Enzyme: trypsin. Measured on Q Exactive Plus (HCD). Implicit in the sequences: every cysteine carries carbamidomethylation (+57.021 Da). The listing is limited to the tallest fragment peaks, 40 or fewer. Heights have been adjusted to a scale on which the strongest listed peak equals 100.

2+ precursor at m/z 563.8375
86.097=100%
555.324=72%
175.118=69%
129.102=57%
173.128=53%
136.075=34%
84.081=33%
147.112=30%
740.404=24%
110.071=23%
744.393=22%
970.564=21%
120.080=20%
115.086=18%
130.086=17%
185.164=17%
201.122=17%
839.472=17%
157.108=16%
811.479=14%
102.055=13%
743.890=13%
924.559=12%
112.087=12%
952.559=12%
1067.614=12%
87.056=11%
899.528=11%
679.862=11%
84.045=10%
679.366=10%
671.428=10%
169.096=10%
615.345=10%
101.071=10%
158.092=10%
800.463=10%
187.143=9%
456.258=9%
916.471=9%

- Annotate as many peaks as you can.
  175.118 y1+ +R, 671.428 y6+, 800.463 y7+ +E, 899.528 y8+ +V, 970.564 y9+ +A, 456.258 b4+, 740.404 b7+ +AVN, 839.472 b8+ +V, 952.559 b9+ +L, 157.108 y1-H2O+, 158.092 y1-NH3+, 811.479 a8+, 924.559 a9+, 555.324 p-NH3++, 84.045 immonium E-H2O, 86.097 immonium L/I, 87.056 immonium N, 102.055 immonium E, 112.087 immonium R-NH3

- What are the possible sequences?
  RAVEAVNVLR (98%)